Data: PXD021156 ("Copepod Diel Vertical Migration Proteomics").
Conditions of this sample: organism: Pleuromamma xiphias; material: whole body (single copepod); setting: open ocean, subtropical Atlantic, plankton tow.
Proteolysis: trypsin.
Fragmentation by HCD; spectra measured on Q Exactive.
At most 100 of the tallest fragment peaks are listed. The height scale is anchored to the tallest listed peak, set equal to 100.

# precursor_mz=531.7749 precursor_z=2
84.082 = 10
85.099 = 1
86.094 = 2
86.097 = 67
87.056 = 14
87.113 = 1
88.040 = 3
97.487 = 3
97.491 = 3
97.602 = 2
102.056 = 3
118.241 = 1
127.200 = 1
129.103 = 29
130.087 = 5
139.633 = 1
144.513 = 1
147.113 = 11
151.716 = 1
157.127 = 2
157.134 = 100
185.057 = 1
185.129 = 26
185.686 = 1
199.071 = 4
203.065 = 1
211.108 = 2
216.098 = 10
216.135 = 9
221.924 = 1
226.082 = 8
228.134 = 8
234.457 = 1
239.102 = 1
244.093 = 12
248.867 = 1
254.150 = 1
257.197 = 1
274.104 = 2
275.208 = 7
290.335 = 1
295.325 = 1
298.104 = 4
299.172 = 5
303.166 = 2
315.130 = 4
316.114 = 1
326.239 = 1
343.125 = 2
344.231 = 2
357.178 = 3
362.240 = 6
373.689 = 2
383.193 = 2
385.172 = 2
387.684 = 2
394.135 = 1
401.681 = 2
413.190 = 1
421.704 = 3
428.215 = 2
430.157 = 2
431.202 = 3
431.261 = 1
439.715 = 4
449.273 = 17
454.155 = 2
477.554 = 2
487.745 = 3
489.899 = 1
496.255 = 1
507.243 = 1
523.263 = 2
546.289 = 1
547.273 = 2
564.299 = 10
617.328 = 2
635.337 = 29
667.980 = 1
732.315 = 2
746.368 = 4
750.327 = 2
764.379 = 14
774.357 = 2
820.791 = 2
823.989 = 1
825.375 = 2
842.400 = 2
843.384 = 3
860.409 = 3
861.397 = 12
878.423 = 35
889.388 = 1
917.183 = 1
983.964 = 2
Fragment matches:
147.113	y1 +K
275.208	y2 +K
362.240	y3 +S
449.273	y4 +S
564.299	y5 +D
635.337	y6 +A
764.379	y7 +E
878.423	y8 +N
439.715	y8++
496.255	y9++ +L
185.129	b2 +AL
299.172	b3 +N
428.215	b4 +E
129.103	y1-H2O
130.087	y1-NH3
257.197	y2-H2O
344.231	y3-H2O
431.261	y4-H2O
546.289	y5-H2O
547.273	y5-NH3
617.328	y6-H2O
746.368	y7-H2O
373.689	y7-H2O++
860.409	y8-H2O
861.397	y8-NH3
431.202	y8-NH3++
487.745	y9-NH3++
157.134	a2
523.263	prec-NH3++
185.057	int DS-H2O
203.065	int DS
216.098	int NE-CO
216.135	int SK
226.082	int NE-H2O
228.134	int LN
244.093	int NE
274.104	int ADS
298.104	int EAD-H2O
303.166	int SSK
315.130	int NEA
316.114	int EAD
357.178	int LNE
430.157	int NEAD
84.082	imm K-NH3
86.097	imm L/I
87.056	imm N
88.040	imm D
102.056	imm E
Suggested sequence: ALNEADSSKK (very strong, 99%)
PTMs: none
Formula: C43H75N13O18
Explained intensity: 86%
Neutral mass: 1061.535 Da
Residues whose order the peaks leave open: none